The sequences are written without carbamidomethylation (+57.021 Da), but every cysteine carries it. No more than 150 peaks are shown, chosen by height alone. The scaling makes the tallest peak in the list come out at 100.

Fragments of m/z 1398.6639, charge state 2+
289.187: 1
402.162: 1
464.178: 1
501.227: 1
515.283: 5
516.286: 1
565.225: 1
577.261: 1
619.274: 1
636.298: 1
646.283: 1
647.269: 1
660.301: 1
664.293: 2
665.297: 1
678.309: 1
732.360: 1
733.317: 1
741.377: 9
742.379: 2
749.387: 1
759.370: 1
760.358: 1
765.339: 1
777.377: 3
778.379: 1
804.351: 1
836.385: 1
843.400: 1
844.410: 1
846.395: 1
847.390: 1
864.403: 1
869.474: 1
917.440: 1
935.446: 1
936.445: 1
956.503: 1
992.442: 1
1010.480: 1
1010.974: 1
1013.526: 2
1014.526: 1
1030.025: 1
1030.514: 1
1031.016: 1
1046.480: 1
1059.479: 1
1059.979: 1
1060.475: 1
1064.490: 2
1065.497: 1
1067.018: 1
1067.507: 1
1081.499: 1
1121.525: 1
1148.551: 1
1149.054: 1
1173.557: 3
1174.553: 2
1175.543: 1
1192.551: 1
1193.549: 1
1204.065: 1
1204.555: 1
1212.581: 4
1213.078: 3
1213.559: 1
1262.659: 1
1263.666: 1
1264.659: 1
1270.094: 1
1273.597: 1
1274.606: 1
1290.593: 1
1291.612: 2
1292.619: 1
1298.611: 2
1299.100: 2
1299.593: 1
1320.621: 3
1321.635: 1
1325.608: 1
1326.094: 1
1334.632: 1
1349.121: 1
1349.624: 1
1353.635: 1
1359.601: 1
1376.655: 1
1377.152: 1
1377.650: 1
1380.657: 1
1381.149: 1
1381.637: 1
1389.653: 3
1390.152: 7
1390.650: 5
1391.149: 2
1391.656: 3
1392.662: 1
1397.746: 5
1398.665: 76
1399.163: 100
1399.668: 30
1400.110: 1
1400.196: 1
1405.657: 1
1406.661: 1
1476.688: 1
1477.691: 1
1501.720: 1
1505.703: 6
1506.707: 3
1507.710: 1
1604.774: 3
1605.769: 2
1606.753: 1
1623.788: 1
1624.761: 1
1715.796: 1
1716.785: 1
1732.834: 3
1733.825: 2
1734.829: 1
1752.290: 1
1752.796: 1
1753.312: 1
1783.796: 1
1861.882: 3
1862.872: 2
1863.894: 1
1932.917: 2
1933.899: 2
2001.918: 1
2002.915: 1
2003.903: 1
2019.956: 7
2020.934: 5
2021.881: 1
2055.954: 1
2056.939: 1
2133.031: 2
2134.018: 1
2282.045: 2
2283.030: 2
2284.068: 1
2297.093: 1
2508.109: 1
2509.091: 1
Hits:
- VTGDQYISAEQVNAFCGSKPEPEAAK, confident, 99%
PTMs: only the fixed ones
Formula: C120H186N32O43S
Calculated mass: 2795.3072 Da
Precursor mass error: +2.2 ppm
Measured neutral mass: 2795.313 Da
Residues the ladder does not order: P20-E21, P22-E23
Identified fragments:
289.187	y3
402.162	int(TGDQ)
464.178	int(GDQY)
501.227	b5
515.283	y5
516.286	y5 M+1
636.298	a6
646.283	b6-H2O
647.269	b6-NH3
664.293	b6
665.297	b6 M+1
741.377	y7
742.379	y7 M+1
749.387	a7
759.370	b7-H2O
760.358	b7-NH3
777.377	b7
778.379	b7 M+1
846.395	b8-H2O
864.403	b8
869.474	y8
917.440	b9-H2O
935.446	b9
936.445	b9 M+1
956.503	y9
1010.480	y19++
1010.974	y19++ M+1
1013.526	y10
1014.526	y10 M+1
1046.480	b10-H2O
1064.490	b10
1065.497	b10 M+1
1067.018	y20++
1148.551	y21++
1149.054	y21++ M+1
1173.557	y11
1174.553	y11 M+1
1192.551	b11
1193.549	b11 M+1
1204.065	y22-NH3++
1212.581	y22++
1213.078	y22++ M+1
1270.094	y23++
1273.597	b12-H2O
1274.606	b12-H2O M+1
1291.612	b12
1292.619	b12 M+1
1298.611	y24++
1320.621	y12
1321.635	y12 M+1
1325.608	b25++
1349.121	y25++
1349.624	y25++ M+1
1389.653	parent-H2O++
1390.152	parent-NH3++
1390.650	parent-NH3++ M+1
1391.149	parent-NH3++ M+2
1391.656	parent-NH3++ M+3
1398.665	parent++
1399.163	parent++ M+1
1399.668	parent++ M+2
1405.657	b13
1406.661	b13 M+1
1476.688	b14
1477.691	b14 M+1
1505.703	y14
1506.707	y14 M+1
1507.710	y14 M+2
1604.774	y15
1605.769	y15 M+1
1606.753	b15-NH3
1715.796	y16-NH3
1716.785	y16-NH3 M+1
1732.834	y16
1733.825	y16 M+1
1734.829	y16 M+2
1783.796	b16
1861.882	y17
1862.872	y17 M+1
1932.917	y18
2001.918	y19-H2O
2002.915	y19-NH3
2003.903	y19-NH3 M+1
2019.956	y19
2055.954	b19
2133.031	y20
2134.018	y20 M+1
2282.045	b21
2283.030	b21 M+1
2508.109	b23

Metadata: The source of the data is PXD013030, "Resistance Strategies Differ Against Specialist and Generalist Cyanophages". Sample details: organism: Synechococcus; treatment: cyanophage infection. The protein sample was treated with trypsin for digestion. Peptides were fragmented with HCD and the spectra were recorded on Q Exactive.